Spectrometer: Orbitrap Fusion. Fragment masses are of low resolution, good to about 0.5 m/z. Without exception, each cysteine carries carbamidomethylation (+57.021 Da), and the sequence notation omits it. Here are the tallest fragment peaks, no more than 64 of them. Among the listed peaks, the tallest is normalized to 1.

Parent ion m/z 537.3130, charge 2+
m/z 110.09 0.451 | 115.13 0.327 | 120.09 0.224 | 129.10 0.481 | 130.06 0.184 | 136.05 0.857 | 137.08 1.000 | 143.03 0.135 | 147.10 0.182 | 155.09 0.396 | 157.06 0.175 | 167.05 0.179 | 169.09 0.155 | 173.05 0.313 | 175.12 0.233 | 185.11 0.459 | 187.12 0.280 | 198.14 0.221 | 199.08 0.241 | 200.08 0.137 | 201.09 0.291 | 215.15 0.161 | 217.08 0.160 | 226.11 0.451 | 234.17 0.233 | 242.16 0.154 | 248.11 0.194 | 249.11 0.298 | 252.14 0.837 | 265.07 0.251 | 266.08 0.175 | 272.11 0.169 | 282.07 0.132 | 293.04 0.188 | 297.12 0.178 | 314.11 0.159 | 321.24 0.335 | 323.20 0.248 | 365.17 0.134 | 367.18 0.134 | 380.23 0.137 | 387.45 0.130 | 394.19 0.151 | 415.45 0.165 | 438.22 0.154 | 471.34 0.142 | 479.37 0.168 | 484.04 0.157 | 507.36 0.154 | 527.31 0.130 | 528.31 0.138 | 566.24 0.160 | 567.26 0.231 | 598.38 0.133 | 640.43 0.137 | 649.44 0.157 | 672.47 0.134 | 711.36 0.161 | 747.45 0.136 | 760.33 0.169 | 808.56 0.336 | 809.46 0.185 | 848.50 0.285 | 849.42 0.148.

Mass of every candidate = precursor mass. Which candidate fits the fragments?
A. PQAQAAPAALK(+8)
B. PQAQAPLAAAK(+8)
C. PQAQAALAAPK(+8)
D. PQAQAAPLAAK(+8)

Which one? C, PQAQAALAAPK(+8). Totals of matched b and y ions: 7 for A, 5 for B, 10 for C and 7 for D.

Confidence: 99%
Explained peaks:
- y1, 155.09
- y2, 252.14
- y3, 323.20
- y4, 394.19
- y5, 507.36
- y7, 649.44
- y9, 848.50
- b2, 226.11
- b3, 297.12
- b6, 567.26
- y1-H2O, 137.08
- y2-H2O, 234.17
- a2, 198.14
- prec-H2O^2, 528.31
- y9 isotope, 849.42